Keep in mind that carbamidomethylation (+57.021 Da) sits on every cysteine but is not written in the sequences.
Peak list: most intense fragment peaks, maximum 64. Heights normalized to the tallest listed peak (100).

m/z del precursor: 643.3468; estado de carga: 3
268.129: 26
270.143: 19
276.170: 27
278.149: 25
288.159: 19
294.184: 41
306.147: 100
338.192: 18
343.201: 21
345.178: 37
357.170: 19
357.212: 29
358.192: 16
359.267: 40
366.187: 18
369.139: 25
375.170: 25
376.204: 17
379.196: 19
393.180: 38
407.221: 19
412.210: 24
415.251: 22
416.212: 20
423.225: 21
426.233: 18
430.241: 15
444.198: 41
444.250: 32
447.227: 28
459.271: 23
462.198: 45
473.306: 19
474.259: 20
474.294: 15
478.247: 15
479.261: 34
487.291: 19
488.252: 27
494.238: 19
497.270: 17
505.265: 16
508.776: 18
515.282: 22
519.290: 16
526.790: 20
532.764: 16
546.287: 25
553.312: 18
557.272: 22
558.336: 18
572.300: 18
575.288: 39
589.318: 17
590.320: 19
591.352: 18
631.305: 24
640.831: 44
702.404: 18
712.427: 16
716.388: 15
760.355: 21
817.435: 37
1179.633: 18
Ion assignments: 359.267 is y3 +VIK; 474.294 is y4 +D; 702.404 is y6 +VE; 817.435 is y7 +D; 1179.633 is y10 +PHK; 590.320 is y10(2+); 306.147 is b3 +SFA; 393.180 is b4 +S; 716.388 is y13-NH3(2+); 375.170 is b4-H2O; 462.198 is b5-H2O; 575.288 is b6-H2O; 278.149 is a3; 288.159 is int SSL; 343.201 is int KDV; 345.178 is int SSLG; 357.212 is int SLGV; 478.247 is int PHKD
Proposed peptide: SFASSLGVPHKDVEDVIK (prob. 90%)
Calculated mass: 1927.0051 Da
Error: +7.0 ppm
Matched intensity: 35%
Backbone bonds with an ion: 7 of 17
Order taken from the database: S1-A3, S5-V8, P9-K11, V13-E14, V16-K18

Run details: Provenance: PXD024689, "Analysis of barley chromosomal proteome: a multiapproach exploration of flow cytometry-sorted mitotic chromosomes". The sample derives from Hordeum vulgare. The study characterises the proteome of barley mitotic metaphase chromosomes purified by flow cytometric sorting, testing several nuclease-assisted protein extraction and peptide fractionation protocols. Enrichment of chromosomal proteins was assessed against the original root-tip homogenate and the chromosome-depleted fraction. Experimental condition: strain: Morex. Enzyme: trypsin. Instrument for these spectra: maXis.